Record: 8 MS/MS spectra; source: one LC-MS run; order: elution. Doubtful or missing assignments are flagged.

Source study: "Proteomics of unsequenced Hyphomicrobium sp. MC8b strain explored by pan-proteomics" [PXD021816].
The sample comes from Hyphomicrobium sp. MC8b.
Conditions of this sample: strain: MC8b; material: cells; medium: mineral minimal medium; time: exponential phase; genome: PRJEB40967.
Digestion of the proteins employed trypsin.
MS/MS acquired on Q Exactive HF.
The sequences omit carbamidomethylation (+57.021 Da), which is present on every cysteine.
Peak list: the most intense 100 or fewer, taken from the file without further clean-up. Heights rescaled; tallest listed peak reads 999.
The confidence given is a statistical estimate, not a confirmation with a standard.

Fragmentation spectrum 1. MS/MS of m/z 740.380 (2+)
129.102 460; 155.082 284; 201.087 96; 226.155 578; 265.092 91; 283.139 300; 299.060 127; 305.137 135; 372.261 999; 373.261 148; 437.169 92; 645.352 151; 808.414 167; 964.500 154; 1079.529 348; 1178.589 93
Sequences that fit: {"ATQVDGVYSADPKK with an M+1 precursor": 0.90}
PTMs: none
Marked peaks: y1-H2O = 129.102 | b2-H2O = 155.082 | internal-PK = 226.155 | b3-H2O = 283.139 | y3 = 372.261 | y3 13C = 373.261 | y6 = 645.352 | y7 = 808.414 | y9 = 964.500 | y10 = 1079.529 | y11 = 1178.589

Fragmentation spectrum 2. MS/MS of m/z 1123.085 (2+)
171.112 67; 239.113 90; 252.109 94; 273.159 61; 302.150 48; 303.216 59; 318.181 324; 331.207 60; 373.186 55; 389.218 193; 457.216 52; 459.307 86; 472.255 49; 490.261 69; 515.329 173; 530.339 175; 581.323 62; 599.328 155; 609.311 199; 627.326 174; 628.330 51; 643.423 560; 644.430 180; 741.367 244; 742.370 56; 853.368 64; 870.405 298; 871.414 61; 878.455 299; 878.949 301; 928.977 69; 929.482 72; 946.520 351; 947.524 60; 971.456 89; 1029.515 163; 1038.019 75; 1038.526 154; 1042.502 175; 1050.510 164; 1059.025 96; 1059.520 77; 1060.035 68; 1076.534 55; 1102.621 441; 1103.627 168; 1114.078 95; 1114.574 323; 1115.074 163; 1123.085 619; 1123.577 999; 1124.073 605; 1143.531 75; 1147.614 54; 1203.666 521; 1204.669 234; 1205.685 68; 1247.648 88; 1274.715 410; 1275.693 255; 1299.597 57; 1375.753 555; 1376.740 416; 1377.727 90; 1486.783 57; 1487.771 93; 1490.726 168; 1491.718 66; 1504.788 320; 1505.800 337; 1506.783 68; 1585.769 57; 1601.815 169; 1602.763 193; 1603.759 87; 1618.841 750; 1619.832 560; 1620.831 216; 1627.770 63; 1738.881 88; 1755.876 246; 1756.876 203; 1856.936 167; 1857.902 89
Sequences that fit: not identified

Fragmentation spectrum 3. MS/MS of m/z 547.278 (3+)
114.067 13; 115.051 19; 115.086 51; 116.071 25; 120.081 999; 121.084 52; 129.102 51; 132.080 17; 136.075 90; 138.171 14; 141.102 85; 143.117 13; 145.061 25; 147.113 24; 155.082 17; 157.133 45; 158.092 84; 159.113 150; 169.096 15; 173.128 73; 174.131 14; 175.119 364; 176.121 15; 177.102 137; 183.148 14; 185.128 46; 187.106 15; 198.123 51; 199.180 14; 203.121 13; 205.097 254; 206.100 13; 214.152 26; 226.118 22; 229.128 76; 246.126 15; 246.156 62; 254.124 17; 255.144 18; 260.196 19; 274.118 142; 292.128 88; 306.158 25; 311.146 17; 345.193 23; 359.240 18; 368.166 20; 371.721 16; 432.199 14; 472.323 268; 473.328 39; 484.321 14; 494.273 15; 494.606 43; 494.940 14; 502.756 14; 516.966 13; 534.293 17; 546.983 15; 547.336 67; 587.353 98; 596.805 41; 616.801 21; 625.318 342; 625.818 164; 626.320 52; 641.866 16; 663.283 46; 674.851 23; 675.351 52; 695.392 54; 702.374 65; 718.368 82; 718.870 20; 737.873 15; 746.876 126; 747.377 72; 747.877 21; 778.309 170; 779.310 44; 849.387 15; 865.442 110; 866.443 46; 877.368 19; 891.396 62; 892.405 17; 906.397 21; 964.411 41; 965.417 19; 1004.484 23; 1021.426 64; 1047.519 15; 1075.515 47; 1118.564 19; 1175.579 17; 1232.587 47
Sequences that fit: not identified

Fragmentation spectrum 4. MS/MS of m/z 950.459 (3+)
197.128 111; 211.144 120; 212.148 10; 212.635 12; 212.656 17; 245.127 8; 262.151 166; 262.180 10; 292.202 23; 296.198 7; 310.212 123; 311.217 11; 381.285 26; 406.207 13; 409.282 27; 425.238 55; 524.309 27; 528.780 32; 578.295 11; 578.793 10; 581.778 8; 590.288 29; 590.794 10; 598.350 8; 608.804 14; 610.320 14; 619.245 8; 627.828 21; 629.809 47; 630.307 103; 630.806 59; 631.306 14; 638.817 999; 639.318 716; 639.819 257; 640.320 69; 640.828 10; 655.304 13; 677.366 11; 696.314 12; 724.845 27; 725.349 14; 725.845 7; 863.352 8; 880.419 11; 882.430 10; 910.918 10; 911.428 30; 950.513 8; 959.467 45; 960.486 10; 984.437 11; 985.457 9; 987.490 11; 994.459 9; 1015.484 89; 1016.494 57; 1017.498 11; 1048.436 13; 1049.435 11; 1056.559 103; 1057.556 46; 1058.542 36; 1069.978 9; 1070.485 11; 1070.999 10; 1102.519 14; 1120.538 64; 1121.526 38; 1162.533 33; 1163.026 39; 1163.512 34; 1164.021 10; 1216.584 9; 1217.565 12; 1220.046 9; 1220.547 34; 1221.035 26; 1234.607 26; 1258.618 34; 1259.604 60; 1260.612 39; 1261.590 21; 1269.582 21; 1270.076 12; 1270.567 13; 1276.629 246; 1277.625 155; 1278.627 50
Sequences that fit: {"VPLVDGQGNFGSIDGDPPAAERYTESR with an M+2 precursor": 0.90}
PTMs: none
Marked peaks: b2 = 197.128 | internal-PL = 211.144 | internal-PL 13C = 212.148 | y2-NH3 = 245.127 | y2 = 262.151 | b3-H2O = 292.202 | b3 = 310.212 | b3 13C = 311.217 | a4 = 381.285 | y6++ = 406.207 | b4 = 409.282 | internal-PLVD = 425.238 | b5 = 524.309 | y10-NH3++ = 581.778 | y10++ = 590.288 | y10++ 13C = 590.794 | internal-PLVDGQ = 610.320 | y11-H2O++ = 629.809 | y11-NH3++ = 630.307 | y11-NH3++ 13C = 630.806 | y11-NH3++ 13C2 = 631.306 | y11++ = 638.817 | y11++ 13C = 639.318 | y11++ 13C2 = 639.819 | y11++ 13C3 = 640.320 | y5 = 655.304 | y13++ = 724.845 | y13++ 13C = 725.349 | y13++ 13C2 = 725.845 | y17++ = 910.918 | y17++ 13C = 911.428 | y8-NH3 = 994.459 | y20++ = 1069.978 | y20++ 13C = 1070.485 | y22++ = 1162.533 | y22++ 13C = 1163.026 | y23++ = 1220.046 | y23++ 13C = 1220.547 | y11-H2O = 1258.618 | y11-NH3 = 1259.604 | y11-NH3 13C = 1260.612 | y24++ = 1269.582 | y24++ 13C = 1270.076 | y24++ 13C2 = 1270.567 | y11 = 1276.629 | y11 13C = 1277.625 | y11 13C2 = 1278.627

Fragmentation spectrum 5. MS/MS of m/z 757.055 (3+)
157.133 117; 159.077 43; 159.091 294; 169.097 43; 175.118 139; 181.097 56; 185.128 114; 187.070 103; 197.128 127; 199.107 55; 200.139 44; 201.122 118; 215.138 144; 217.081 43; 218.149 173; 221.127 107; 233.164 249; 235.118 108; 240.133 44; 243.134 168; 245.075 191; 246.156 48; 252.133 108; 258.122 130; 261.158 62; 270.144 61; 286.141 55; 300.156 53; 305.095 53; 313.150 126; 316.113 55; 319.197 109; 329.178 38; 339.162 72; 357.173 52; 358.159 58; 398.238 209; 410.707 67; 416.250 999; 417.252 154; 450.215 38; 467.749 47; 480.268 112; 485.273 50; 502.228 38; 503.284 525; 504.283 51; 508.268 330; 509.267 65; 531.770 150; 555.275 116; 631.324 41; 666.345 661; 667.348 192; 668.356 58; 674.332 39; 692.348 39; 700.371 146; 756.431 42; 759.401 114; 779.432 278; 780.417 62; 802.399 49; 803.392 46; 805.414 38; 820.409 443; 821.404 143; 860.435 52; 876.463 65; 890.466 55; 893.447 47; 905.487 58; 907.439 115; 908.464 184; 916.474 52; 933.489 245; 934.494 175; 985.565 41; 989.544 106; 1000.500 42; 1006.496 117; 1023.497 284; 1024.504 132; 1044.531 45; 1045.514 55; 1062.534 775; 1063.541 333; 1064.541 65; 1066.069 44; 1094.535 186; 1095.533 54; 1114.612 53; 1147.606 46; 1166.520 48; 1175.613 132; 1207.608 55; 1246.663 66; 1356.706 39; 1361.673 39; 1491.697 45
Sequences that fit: {"WAIHPSQIELAN(deam)EIYSPTAK": 0.99}
PTMs: deamidation on N12
Marked peaks: internal-AI-CO = 157.133 | internal-AN(deam)-CO = 159.077 | immonium W = 159.091 | internal-PT-H2O = 181.097 | internal-AI = 185.128 | internal-AN(deam) = 187.070 | internal-PT = 199.107 | y2-H2O = 200.139 | y2-NH3 = 201.122 | internal-N(deam)E-CO = 217.081 | y2 = 218.149 | internal-HP = 235.118 | y5-H2O++ = 243.134 | internal-N(deam)E = 245.075 | internal-PTA-H2O = 252.133 | b2 = 258.122 | internal-PTA = 270.144 | internal-SPT = 286.141 | internal-LAN(deam) = 300.156 | internal-PSQ = 313.150 | internal-AN(deam)E = 316.113 | y3 = 319.197 | internal-SQI = 329.178 | internal-SPTA = 357.173 | internal-N(deam)EI = 358.159 | y4-H2O = 398.238 | b7++ = 410.707 | y4 = 416.250 | y4 13C = 417.252 | a4 = 480.268 | y5-H2O = 485.273 | y5 = 503.284 | y5 13C = 504.283 | b4 = 508.268 | b9++ = 531.770 | internal-PSQIE = 555.275 | y6 = 666.345 | y6 13C = 667.348 | internal-PSQIEL = 668.356 | b6-H2O = 674.332 | b6 = 692.348 | y7 = 779.432 | b14++ = 802.399 | b7-NH3 = 803.392 | b7 = 820.409 | y8-H2O = 890.466 | y8 = 908.464 | b8-NH3 = 916.474 | b8 = 933.489 | b8 13C = 934.494 | y9 = 1023.497 | y9 13C = 1024.504 | b9-H2O = 1044.531 | b9-NH3 = 1045.514 | b9 = 1062.534 | b9 13C = 1063.541 | b9 13C2 = 1064.541 | y10 = 1094.535 | y10 13C = 1095.533 | b10 = 1175.613 | y11 = 1207.608 | b11 = 1246.663 | b12 = 1361.673

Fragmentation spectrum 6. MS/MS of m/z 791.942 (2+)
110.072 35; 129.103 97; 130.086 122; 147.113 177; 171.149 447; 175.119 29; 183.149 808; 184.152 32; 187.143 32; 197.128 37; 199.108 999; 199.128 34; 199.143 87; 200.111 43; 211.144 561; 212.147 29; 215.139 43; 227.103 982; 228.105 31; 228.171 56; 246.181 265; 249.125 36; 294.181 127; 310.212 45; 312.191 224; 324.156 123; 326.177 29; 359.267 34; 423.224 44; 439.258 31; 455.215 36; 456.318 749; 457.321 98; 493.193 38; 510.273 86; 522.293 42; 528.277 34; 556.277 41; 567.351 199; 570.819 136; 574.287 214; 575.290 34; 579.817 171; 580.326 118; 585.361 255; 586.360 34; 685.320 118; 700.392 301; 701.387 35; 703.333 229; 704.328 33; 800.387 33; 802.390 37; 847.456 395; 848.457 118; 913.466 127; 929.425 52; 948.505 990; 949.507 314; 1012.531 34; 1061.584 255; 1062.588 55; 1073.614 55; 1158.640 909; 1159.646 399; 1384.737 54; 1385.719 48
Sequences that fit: no peptide assigned

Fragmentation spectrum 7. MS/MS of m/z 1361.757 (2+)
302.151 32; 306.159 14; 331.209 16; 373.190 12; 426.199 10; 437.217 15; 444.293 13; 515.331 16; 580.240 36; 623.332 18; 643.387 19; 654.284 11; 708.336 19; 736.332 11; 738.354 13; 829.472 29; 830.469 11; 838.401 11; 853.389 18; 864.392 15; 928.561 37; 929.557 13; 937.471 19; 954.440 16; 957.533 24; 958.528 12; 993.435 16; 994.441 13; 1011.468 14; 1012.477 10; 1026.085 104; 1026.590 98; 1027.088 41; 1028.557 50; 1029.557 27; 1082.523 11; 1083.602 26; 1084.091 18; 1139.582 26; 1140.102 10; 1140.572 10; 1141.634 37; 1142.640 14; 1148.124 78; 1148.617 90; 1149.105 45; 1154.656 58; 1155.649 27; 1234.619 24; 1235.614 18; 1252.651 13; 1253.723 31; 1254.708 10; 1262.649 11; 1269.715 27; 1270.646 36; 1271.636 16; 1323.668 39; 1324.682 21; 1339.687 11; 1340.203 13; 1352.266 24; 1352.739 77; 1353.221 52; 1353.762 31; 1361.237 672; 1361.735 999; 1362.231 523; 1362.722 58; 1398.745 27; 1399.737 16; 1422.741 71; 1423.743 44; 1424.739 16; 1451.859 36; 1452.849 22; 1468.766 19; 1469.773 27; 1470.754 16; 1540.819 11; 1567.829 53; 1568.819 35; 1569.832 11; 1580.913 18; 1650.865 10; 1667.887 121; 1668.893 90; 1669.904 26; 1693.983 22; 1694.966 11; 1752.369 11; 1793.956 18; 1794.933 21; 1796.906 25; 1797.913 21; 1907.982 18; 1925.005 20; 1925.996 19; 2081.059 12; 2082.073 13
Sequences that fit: {"VVLDEDSNRIEVVVPEAQLSLAIGR with an M+1 precursor": 0.90}
PTMs: none
Marked peaks: internal-PEAQ = 426.199 | y9 = 928.561 | y9 13C = 929.557 | b9-NH3 = 1011.468 | b9-NH3 13C = 1012.477 | y19++ = 1026.085 | y19++ 13C = 1026.590 | y19++ 13C2 = 1027.088 | y20++ = 1083.602 | y21++ = 1148.124 | y21++ 13C = 1148.617 | y11 = 1154.656 | y12 = 1253.723 | b11 = 1270.646 | parent-NH3++ = 1352.739 | parent++ = 1361.237 | parent++ 13C = 1361.735 | parent++ 13C2 = 1362.231 | parent++ 13C3 = 1362.722 | y14 = 1451.859 | b13 = 1468.766 | b13 13C = 1469.773 | b14 = 1567.829 | y15 = 1580.913 | y16 = 1693.983 | b16 = 1793.956

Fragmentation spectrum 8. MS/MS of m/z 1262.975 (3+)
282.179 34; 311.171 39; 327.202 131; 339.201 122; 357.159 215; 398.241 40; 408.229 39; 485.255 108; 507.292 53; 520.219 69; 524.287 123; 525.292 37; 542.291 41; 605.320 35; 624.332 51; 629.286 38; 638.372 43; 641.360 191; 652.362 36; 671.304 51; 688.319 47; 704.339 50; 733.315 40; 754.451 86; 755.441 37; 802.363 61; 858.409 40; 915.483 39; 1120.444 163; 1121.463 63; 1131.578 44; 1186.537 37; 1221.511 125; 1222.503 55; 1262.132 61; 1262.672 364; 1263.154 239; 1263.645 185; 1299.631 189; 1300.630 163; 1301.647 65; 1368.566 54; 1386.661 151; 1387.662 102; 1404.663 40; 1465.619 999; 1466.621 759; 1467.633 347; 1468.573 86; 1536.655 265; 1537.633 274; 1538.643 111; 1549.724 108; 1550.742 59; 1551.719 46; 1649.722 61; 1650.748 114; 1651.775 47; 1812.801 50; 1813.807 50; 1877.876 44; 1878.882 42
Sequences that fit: {"NVLASGVIPQISVIMGPCAGGDVYSPAMTDFIFMVK with an M+2 precursor": 0.90}
PTMs: only the fixed ones
Marked peaks: b3 = 327.202 | internal-IPQ = 339.201 | b4 = 398.241 | internal-FIF = 408.229 | y4 = 524.287 | y4 13C = 525.292 | b6 = 542.291 | b7-NH3 = 624.332 | b7 = 641.360 | b8 = 754.451 | y9 = 1131.578 | y11 = 1299.631 | y11 13C = 1300.630 | y12 = 1386.661 | y12 13C = 1387.662 | y13 = 1549.724 | y17 = 1877.876 | y17 13C = 1878.882